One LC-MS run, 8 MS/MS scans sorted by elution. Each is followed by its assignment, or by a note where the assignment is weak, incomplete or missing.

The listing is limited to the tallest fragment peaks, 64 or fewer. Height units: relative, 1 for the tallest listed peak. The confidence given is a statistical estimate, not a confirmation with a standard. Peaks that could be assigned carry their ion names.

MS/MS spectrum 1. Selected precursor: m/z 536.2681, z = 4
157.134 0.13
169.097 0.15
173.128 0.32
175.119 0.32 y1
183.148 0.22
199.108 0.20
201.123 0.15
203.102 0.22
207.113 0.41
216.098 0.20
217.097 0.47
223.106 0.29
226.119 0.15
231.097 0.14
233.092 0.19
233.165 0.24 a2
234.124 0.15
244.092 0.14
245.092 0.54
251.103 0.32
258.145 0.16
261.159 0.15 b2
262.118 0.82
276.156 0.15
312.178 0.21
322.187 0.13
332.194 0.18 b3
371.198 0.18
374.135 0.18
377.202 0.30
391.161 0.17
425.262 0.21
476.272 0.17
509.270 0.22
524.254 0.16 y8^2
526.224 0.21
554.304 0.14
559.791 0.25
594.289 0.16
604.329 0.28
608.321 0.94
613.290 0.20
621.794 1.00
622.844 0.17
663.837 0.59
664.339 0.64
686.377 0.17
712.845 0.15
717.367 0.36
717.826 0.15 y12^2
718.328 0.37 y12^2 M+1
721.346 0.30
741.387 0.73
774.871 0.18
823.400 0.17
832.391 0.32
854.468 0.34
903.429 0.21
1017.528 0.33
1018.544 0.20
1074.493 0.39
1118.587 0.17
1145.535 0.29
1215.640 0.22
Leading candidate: LFAYPLSDNAHINHNQER at M+3
How sure: about even

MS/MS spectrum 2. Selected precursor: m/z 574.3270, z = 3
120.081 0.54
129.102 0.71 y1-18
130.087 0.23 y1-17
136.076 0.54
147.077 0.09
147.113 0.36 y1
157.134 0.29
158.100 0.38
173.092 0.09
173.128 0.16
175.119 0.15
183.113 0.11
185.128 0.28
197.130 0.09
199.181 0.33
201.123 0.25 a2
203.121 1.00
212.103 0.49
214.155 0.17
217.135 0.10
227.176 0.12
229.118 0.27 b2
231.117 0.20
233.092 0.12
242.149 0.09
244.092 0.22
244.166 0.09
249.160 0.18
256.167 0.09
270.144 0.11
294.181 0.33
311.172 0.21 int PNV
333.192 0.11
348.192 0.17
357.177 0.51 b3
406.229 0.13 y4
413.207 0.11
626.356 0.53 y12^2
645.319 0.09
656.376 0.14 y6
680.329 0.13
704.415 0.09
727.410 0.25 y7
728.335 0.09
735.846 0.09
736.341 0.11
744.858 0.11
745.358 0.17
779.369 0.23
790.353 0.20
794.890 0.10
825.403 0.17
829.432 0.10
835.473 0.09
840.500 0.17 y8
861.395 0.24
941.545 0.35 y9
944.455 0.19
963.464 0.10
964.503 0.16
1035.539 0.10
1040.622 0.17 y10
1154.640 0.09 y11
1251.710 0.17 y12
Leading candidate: LN[Deamidated]QIPNVTIAHITTGK
How sure: highly likely
Chemical formula: C76H129N21O24; Explained intensity: 33%

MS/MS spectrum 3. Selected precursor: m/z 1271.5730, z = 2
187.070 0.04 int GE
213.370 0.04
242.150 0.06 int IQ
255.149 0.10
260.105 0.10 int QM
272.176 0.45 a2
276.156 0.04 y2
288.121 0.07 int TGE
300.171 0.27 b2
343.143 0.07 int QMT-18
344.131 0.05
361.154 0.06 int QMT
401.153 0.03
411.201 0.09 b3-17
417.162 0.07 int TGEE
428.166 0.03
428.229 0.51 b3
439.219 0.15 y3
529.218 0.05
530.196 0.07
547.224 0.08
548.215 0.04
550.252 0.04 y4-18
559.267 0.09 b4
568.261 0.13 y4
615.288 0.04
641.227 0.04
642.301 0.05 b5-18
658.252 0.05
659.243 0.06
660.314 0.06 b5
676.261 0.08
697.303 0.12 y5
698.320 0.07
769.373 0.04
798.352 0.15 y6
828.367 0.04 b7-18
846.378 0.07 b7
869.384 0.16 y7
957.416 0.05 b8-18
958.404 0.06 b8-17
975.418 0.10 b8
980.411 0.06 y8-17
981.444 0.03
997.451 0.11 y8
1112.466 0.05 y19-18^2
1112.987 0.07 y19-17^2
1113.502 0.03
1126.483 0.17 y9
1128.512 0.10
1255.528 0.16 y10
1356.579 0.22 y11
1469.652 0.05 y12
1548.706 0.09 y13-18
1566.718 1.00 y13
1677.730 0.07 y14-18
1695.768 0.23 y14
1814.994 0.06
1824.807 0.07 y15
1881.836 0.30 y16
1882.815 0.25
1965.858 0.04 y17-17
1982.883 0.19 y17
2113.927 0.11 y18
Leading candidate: WIQMTGEEPLTEEQATEEYEK at M+1
How sure: almost certain
Chemical formula: C110H165N25O42S; Explained intensity: 82%

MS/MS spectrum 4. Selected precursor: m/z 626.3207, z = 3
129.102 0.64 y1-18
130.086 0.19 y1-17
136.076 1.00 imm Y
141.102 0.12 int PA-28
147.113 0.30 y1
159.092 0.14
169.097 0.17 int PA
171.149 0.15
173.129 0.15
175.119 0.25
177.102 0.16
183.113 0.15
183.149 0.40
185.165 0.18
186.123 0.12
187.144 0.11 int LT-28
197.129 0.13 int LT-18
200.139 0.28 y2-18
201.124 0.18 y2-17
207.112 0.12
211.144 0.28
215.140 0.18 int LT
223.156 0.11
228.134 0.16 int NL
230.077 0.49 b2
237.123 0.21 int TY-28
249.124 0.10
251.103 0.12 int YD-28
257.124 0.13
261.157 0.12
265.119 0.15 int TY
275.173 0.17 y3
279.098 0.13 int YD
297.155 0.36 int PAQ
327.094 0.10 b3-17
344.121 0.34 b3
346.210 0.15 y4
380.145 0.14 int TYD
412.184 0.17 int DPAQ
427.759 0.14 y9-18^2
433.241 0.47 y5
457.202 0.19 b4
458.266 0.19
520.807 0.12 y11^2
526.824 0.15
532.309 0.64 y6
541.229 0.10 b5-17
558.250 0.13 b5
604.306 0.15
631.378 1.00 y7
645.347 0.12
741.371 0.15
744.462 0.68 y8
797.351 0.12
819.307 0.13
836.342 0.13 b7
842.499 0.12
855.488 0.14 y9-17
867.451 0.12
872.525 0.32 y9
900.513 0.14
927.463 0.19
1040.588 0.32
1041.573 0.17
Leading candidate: DNNLTYDPAQIVVSAGAK at M+1
How sure: almost certain
Chemical formula: C81H130N22O29; Explained intensity: 69%

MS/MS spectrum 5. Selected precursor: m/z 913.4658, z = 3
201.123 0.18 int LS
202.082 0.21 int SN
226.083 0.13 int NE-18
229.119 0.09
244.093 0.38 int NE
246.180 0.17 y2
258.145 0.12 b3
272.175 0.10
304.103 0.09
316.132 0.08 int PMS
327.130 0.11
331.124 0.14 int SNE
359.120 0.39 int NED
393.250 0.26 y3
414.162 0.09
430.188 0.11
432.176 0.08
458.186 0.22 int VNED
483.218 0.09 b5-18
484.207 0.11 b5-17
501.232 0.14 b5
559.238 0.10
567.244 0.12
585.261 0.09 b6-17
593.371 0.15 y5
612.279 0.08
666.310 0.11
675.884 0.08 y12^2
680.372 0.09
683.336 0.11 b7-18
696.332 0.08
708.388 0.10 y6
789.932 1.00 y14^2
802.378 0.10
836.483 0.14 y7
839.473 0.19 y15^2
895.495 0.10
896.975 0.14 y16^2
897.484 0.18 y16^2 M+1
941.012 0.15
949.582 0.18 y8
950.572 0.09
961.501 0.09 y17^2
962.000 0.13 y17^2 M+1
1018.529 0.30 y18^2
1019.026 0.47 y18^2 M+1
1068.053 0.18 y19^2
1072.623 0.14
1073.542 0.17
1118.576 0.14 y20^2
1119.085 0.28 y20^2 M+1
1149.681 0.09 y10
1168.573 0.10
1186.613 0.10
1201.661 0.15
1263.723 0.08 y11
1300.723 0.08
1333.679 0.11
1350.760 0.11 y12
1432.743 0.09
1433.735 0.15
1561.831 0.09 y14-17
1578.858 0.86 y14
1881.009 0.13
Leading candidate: GLSNETVNEDVPMSNSILKDSIFVK at M+2
How sure: almost certain
Chemical formula: C118H194N30O42S; Explained intensity: 73%

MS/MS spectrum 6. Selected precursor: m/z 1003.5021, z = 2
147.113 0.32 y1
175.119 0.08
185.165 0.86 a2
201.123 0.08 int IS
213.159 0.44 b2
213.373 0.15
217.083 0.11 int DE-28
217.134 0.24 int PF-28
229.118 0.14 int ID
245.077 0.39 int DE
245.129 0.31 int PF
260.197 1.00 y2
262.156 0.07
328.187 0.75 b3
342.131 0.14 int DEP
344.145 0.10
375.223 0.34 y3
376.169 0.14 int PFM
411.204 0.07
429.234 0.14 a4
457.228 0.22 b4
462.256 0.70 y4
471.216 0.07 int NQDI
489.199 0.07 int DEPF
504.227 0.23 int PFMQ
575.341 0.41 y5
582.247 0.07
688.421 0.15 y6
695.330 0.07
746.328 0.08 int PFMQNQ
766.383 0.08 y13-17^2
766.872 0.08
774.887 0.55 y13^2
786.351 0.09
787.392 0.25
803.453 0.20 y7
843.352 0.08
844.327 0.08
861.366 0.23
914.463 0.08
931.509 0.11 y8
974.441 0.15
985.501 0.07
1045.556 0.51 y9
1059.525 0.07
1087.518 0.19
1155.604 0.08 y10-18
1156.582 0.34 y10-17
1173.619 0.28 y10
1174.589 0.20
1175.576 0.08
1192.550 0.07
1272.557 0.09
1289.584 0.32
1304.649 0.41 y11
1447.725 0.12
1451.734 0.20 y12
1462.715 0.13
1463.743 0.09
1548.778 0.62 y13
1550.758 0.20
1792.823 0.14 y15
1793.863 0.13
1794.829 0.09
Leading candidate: VIDEPFMQNQDIISDLK at M+1
How sure: almost certain
Chemical formula: C88H141N21O30S; Explained intensity: 76%

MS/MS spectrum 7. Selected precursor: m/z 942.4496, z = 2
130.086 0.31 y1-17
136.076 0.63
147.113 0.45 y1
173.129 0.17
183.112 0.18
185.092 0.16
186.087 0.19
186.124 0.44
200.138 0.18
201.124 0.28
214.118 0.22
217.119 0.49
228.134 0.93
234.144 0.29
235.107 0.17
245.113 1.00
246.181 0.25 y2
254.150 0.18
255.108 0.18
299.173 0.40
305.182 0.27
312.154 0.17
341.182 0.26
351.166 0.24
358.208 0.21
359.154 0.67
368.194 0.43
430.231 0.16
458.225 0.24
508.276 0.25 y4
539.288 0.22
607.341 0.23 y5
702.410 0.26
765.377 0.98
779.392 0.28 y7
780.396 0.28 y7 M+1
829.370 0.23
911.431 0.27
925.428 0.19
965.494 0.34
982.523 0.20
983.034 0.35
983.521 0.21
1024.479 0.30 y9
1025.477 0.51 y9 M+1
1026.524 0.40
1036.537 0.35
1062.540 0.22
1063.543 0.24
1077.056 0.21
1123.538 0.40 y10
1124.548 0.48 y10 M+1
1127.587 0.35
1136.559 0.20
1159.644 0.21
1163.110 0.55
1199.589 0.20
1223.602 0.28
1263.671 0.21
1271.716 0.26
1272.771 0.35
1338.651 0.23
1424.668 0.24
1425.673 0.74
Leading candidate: TENVTDVVNMGDVFDVK at M+2
How sure: more likely than not
Not ruled out: TEN[Deamidated]VTDVVNMGDVFDVK at M+1, less likely

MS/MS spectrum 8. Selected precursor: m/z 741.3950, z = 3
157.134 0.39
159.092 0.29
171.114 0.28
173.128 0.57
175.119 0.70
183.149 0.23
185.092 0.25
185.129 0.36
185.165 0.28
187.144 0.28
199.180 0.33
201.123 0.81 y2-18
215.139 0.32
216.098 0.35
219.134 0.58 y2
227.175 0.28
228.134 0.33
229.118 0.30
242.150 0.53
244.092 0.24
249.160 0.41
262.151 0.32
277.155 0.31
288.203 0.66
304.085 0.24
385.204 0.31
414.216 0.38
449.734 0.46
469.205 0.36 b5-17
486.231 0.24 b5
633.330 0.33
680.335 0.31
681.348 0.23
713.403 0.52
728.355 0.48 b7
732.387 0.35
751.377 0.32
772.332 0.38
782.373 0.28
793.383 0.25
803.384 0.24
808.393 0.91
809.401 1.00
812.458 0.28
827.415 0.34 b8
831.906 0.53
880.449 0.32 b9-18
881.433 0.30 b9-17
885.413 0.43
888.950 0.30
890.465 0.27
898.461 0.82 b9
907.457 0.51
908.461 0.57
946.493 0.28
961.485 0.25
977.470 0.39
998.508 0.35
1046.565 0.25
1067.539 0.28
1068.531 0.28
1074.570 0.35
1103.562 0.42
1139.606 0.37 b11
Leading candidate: QGTQALEVALQIISSFNTTSI at M+1
How sure: highly likely
Not ruled out: QGTQALEVALQIISSFN[Deamidated]TTSI, less likely
Chemical formula: C97H161N25O34; Explained intensity: 19%

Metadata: The sample comes from Maribacter sp. MAR_2009_72. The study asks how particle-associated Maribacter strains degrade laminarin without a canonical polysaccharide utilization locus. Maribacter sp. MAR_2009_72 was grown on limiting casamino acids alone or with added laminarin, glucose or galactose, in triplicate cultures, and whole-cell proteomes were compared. Recorded for this sample: strain: MAR_2009_72 (DSM 29384); material: cells; medium: HaHa_100V with 0.3 g/L casamino acids; treatment: galactose; dose: 2 g/L; time: harvest at OD600 0.25. The peptides result from digestion with trypsin. The instrument in this experiment was Q Exactive HF; ions were fragmented by HCD.